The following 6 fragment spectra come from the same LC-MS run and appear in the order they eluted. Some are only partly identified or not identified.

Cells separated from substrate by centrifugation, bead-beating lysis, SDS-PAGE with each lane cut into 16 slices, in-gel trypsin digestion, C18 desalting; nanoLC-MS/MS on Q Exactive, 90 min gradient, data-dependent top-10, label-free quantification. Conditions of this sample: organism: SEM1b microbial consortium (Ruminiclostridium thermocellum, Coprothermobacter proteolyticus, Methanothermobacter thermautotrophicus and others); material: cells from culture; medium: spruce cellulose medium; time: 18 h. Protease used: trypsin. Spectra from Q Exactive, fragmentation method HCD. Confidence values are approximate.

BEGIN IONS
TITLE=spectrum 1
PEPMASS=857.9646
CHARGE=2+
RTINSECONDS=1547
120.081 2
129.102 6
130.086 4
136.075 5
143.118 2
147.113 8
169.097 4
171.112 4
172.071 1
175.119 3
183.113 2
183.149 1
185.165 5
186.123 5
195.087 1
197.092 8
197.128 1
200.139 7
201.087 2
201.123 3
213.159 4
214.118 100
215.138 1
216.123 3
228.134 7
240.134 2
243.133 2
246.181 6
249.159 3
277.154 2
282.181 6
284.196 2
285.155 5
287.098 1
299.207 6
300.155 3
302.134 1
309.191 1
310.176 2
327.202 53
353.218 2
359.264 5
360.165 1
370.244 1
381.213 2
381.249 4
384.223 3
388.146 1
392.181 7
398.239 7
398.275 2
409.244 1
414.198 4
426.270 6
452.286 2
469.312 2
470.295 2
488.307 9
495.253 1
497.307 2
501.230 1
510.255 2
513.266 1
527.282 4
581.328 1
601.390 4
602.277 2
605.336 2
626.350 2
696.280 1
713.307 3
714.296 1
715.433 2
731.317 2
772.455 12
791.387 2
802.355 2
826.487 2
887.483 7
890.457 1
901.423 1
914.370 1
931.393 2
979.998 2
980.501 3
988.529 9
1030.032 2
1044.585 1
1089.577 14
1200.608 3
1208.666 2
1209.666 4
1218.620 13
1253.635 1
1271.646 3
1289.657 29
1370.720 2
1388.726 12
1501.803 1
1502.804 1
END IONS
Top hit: VNIVAETTN(+0.98)GNIEIVK - 99%
Modified residues: deamidation on N9
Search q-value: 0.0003
Organism: Acetivibrio thermocellus
Annotated peaks:
129.102: y1-H2O
130.086: y1-NH3
143.118: int. VA-CO
147.113: y1
171.112: int. VA
172.071: int. GN
185.165: int. IV-CO
186.123: a2
197.092: b2-NH3
200.139: int. NI-CO
201.087: int. AE
213.159: int. IV
214.118: b2
215.138: int. IE-CO
228.134: int. NI
243.133: int. IE
246.181: y2
284.196: int. IVA
285.155: int. GNI
287.098: int. N(+0.98)GN
299.207: a3
300.155: int. VAE
302.134: int. AET
309.191: b3-H2O
310.176: b3-NH3
327.202: b3
359.264: y3
388.146: int. TN(+0.98)GN
398.239: int. NIVA
398.275: a4
409.244: b4-NH3
414.198: int. GNIE
426.270: b4
469.312: a5
470.295: y4-H2O
488.307: y4
497.307: b5
601.390: y5
626.350: b6
715.433: y6
772.455: y7
887.483: y8
988.529: y9
1089.577: y10
1200.608: y11-H2O
1218.620: y11
1271.646: y12-H2O
1289.657: y12
1370.720: y13-H2O
1388.726: y13
1501.803: y14
1502.804: y14+i

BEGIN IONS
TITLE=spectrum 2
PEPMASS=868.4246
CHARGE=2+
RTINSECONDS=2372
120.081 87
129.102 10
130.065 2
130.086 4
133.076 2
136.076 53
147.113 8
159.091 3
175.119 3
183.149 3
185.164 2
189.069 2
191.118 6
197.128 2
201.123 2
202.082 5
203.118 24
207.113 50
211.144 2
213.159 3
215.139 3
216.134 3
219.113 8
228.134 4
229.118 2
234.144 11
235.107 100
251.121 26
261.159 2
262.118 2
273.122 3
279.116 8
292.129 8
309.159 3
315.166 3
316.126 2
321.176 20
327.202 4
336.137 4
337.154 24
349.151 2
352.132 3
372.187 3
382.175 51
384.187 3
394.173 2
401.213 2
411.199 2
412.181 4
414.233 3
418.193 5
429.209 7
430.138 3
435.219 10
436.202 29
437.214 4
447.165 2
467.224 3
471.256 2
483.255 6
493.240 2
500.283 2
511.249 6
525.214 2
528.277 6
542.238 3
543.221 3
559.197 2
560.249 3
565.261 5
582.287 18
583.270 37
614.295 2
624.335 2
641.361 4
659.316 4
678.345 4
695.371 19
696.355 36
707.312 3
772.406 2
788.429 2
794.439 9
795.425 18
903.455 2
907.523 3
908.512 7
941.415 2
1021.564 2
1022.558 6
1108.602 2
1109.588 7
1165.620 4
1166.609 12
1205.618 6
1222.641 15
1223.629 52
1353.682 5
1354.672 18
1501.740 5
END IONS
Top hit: YAFMGGSNLVIFN(+0.98)SSK - 95%
Modified residues: deamidation on N13
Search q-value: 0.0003
Organism: Acetivibrio thermocellus
Annotated peaks:
120.081: imm. F
129.102: y1-H2O
130.086: y1-NH3
136.076: imm. Y
147.113: y1
185.164: int. LV-CO
189.069: int. MG
191.118: int. AF-CO
202.082: int. SN
207.113: a2
213.159: int. LV
216.134: y2-H2O
219.113: int. AF
228.134: int. NL
234.144: y2
235.107: b2
251.121: int. FM-CO
261.159: int. IF
279.116: int. FM
315.166: int. SNL
316.126: int. GGSN
321.176: y3
327.202: int. NLV
336.137: int. FMG
372.187: int. GSNL
382.175: b3
414.233: int. SNLV
418.193: y4-H2O
436.202: y4
565.261: y5-H2O
583.270: y5
678.345: y6-H2O
696.355: y6
795.425: y7
908.512: y8
941.415: b9
1022.558: y9
1109.588: y10
1166.609: y11
1205.618: y12-H2O
1223.629: y12
1354.672: y13
1501.740: y14

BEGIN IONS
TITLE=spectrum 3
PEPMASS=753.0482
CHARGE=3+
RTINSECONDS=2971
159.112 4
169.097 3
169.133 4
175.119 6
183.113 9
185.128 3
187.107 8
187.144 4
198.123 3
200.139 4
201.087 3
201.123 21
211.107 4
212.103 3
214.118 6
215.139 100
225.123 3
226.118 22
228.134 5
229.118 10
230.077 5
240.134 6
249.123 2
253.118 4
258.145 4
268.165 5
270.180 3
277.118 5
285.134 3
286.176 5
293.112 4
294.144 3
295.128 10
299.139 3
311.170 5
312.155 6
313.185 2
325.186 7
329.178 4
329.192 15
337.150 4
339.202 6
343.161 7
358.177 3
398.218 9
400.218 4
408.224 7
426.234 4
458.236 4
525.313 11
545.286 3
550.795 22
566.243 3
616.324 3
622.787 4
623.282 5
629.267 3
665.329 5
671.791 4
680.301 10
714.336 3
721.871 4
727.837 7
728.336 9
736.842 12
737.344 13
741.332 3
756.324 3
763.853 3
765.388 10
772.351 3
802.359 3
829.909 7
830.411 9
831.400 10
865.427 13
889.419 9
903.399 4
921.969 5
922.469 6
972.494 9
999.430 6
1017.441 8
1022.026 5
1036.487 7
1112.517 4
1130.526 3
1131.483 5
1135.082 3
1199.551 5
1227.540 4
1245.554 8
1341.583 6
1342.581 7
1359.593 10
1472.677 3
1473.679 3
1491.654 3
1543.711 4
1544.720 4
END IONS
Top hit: EVFENHFNLDNLAVSVVNPV selected as M+1 - 99%
Modified residues: none
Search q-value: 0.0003
Organism: Acetivibrio thermocellus
Annotated peaks:
159.112: int. VS-CO
169.097: int. VS-H2O
185.128: int. LA
187.107: int. VS
200.139: int. NL-CO
201.123: a2
211.107: b2-H2O
212.103: int. NP
214.118: int. VN
215.139: y2
228.134: int. NL
229.118: b2
230.077: int. DN
240.134: int. AVS-H2O
249.123: int. FE-CO
258.145: int. AVS
268.165: int. VSV-H2O
277.118: int. FE
285.134: int. HF
286.176: int. VSV
311.170: y3-H2O
312.155: y3-NH3
313.185: int. VVN
329.178: y3
343.161: int. NLD
358.177: b3-H2O
400.218: int. SVVN
623.282: b10²⁺
671.791: b11-NH3²⁺
680.301: b11²⁺
727.837: b12-H2O²⁺
728.336: b12-NH3²⁺
736.842: b12²⁺
737.344: b12²⁺+i
756.324: b6
763.853: b13-NH3²⁺
903.399: b7
999.430: b8-H2O
1017.441: b8
1112.517: b9-H2O
1130.526: b9
1227.540: b10-H2O
1245.554: b10
1341.583: b11-H2O
1342.581: b11-H2O+i
1359.593: b11
1472.677: b12
1473.679: b12+i
1543.711: b13
1544.720: b13+i

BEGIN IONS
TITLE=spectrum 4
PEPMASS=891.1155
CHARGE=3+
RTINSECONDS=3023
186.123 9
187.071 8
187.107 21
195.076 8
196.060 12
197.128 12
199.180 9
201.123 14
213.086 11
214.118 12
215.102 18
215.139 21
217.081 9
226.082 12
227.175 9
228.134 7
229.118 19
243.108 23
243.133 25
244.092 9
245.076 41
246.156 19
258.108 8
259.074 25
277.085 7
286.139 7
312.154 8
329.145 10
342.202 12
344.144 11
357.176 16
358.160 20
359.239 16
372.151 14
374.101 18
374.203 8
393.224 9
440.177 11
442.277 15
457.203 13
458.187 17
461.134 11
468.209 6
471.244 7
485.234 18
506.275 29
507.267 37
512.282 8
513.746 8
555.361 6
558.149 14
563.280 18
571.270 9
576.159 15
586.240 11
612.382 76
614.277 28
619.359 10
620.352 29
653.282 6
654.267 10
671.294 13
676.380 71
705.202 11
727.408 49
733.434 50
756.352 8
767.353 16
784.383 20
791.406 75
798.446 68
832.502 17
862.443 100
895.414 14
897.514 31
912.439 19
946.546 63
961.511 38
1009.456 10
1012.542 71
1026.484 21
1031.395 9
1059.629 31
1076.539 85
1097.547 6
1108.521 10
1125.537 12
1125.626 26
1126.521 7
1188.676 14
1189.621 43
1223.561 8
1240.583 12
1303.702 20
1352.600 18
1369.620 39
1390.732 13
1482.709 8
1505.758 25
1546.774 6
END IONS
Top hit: IEN(+0.98)REGVQNIDEIINAADGIM(+15.99)IAR - 35%; IENREGVQN(+0.98)IDEIINAADGIM(+15.99)IAR - 30%; IENREGVQNIDEIIN(+0.98)AADGIM(+15.99)IAR - 15%; IENREGVQ(+0.98)NIDEIINAADGIM(+15.99)IAR - 5%; anything else - 15%
Organism: Tepidanaerobacter acetatoxydans
Annotated peaks (top candidate):
215.139: a2
243.133: b2
246.156: y2
358.160: b3
359.239: y3
442.277: y4-CH4SO
506.275: y4
555.361: y5-CH4SO
612.382: y6-CH4SO
619.359: y5
676.380: y6
727.408: y7-CH4SO
791.406: y7
798.446: y8-CH4SO
862.443: y8

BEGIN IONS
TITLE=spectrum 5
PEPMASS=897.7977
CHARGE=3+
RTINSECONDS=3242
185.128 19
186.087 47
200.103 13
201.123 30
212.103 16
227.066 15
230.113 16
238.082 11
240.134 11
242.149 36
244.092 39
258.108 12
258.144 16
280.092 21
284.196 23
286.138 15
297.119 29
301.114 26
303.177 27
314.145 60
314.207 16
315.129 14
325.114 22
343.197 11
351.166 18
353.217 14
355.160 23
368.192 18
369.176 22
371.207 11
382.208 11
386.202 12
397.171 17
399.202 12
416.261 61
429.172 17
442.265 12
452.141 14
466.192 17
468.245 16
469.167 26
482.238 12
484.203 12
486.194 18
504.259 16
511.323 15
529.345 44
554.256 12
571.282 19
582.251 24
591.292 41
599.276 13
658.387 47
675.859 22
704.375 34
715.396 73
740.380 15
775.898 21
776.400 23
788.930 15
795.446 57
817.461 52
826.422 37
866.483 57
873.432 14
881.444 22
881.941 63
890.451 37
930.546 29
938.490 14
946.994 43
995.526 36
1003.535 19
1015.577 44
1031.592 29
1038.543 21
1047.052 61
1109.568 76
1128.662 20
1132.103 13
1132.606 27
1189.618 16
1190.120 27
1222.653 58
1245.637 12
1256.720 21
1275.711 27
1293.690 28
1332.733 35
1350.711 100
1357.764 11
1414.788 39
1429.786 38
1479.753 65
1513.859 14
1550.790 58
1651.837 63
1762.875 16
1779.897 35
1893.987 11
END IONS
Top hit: NAQDGISLIQTAEGALDEAH(+57.02)AILQR - 55%; NAQDGISLIQTAEGALD(+57.02)EAHAILQR - 10%; NAQDGISLIQTAEGALDE(+57.02)AHAILQR - 10%; anything else - 25%
Annotated peaks (top candidate):
185.128: int. AL
186.087: b2
200.103: int. AQ
201.123: int. IS
212.103: int. QT-H2O
230.113: int. QT
240.134: int. GIS-H2O
242.149: int. IQ
244.092: int. QD
258.108: int. AEG
258.144: int. GIS
286.138: int. DGI
297.119: b3-NH3
301.114: int. QDG
303.177: y2
314.145: b3
314.207: int. ISL
315.129: int. AQD
343.197: int. IQT
416.261: y3
429.172: b4
442.265: int. SLIQ
469.167: b5-NH3
486.194: b5
529.345: y4
571.282: a6
582.251: b6-NH3
599.276: b6
675.859: y12²⁺
740.380: y13²⁺
775.898: y14²⁺
776.400: y14²⁺+i
826.422: y15²⁺
881.444: y16-H2O²⁺
881.941: y16-NH3²⁺
890.451: y16²⁺
946.994: y17²⁺
1003.535: y18²⁺
1038.543: y19-NH3²⁺
1047.052: y19²⁺
1109.568: y9
1132.103: y21²⁺
1132.606: y21²⁺+i
1189.618: y22²⁺
1190.120: y22²⁺+i
1222.653: y10
1293.690: y11
1350.711: y12
1479.753: y13
1550.790: y14
1651.837: y15
1762.875: y16-NH3
1779.897: y16

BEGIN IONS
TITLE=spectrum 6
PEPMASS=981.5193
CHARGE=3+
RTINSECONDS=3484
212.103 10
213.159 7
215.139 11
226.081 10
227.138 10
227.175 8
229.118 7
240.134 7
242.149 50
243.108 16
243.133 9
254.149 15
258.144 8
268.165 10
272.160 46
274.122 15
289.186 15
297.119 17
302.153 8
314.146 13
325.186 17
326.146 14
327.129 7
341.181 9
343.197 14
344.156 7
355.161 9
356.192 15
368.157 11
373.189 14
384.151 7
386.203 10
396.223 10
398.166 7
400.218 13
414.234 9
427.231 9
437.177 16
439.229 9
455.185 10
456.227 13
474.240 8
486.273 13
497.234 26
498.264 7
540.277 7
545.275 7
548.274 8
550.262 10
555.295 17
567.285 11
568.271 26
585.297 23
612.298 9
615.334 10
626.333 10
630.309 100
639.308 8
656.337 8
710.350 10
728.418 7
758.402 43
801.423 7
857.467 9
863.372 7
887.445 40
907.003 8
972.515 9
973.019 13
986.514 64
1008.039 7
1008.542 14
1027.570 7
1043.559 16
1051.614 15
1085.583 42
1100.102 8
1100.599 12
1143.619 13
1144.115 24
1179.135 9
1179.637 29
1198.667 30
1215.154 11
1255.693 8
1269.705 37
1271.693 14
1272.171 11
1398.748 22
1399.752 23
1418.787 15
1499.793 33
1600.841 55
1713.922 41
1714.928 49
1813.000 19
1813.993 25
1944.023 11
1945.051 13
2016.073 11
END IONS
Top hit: SALQNAASIAAMVLTTEALVVEKPEQEK selected as M+1 - 99%
Modified residues: none
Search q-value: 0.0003
Organism: Coprothermobacter proteolyticus
Annotated peaks:
213.159: int. VL
215.139: int. LT
229.118: int. VE
242.149: int. LQ
243.108: int. QN
254.149: b3-H2O
258.144: y2-H2O
272.160: b3
274.122: int. AAM
302.153: int. AMV
314.146: int. QNA
343.197: int. AASI
344.156: int. NAAS
355.161: int. PEQ
356.192: int. LQN
373.189: int. AAMV
386.203: y3-H2O
400.218: b4
427.231: int. ALQN
497.234: b5-NH3
567.285: b6-H2O
568.271: b6-NH3
585.297: b6
612.298: y5-H2O
630.309: y5
639.308: b7-NH3
656.337: b7
758.402: y6
857.467: y15²⁺
887.445: y7
907.003: y16²⁺
972.515: y17²⁺
973.019: y17²⁺+i
986.514: y8
1008.039: y18²⁺
1008.542: y18²⁺+i
1043.559: y19²⁺
1085.583: y9
1100.102: y20²⁺
1100.599: y20²⁺+i
1143.619: y21²⁺
1144.115: y21²⁺+i
1179.135: y22²⁺
1179.637: y22²⁺+i
1198.667: y10
1269.705: y11
1398.748: y12
1399.752: y12+i
1499.793: y13
1600.841: y14
1713.922: y15
1714.928: y15+i
1813.000: y16
1813.993: y16+i
1944.023: y17